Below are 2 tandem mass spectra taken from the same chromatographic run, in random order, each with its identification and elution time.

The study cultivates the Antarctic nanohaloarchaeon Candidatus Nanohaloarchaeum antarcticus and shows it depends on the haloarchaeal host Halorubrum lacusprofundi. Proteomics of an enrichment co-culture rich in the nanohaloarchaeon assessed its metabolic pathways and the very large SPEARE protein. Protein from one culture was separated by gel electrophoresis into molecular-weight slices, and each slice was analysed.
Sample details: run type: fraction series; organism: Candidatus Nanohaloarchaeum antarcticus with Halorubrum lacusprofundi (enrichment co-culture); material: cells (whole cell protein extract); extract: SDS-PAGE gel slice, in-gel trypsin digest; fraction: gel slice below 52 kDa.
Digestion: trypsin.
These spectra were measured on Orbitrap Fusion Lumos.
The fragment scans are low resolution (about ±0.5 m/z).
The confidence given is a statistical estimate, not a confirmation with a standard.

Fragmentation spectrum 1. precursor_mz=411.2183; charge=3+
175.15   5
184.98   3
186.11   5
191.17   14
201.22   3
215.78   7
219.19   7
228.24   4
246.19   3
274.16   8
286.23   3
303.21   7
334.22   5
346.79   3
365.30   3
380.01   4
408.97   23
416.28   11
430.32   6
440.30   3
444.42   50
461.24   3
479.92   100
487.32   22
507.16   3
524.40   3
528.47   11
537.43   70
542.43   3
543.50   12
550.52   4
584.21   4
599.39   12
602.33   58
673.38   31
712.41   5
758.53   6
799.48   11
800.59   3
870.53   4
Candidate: (cam)-TDAASLADRVR 0.85
Marked peaks: {"175.15": "y1", "430.32": "y3", "215.78": "y3²⁺", "365.30": "y6²⁺", "408.97": "y7²⁺", "444.42": "y8²⁺", "537.43": "y10²⁺", "416.28": "b4", "599.39": "y5-NH3", "712.41": "y6-NH3", "799.48": "y7-NH3", "870.53": "y8-NH3", "528.47": "y10-H2O²⁺", "246.19": "a2", "479.92": "y9²⁺ or b9²⁺", "800.59": "y7-NH3 isotope"}
RT (min): 25.6

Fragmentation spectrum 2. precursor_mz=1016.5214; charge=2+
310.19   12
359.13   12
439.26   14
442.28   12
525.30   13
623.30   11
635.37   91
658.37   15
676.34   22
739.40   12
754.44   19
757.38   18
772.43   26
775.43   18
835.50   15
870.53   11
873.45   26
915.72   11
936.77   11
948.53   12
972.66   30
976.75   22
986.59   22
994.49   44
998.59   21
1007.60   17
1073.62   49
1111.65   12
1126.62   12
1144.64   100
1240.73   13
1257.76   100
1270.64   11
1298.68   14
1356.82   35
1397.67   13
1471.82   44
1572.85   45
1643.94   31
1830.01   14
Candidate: TTGEATDVIASLTHPVEYK 0.90
Marked peaks: {"310.19": "y2", "439.26": "y3", "635.37": "y5", "772.43": "y6", "873.45": "y7", "986.59": "y8", "1073.62": "y9", "1144.64": "y10", "1257.76": "y11", "1356.82": "y12", "1471.82": "y13", "1572.85": "y14", "1643.94": "y15", "1830.01": "y17", "915.72": "y17²⁺", "676.34": "b7", "775.43": "b8", "1397.67": "b14", "754.44": "y6-H2O", "1126.62": "y10-H2O", "1240.73": "y11-NH3", "442.28": "b5-H2O", "658.37": "b7-H2O", "757.38": "b8-H2O", "870.53": "b9-H2O", "1007.60": "prec-H2O²⁺"}
RT (min): 34.9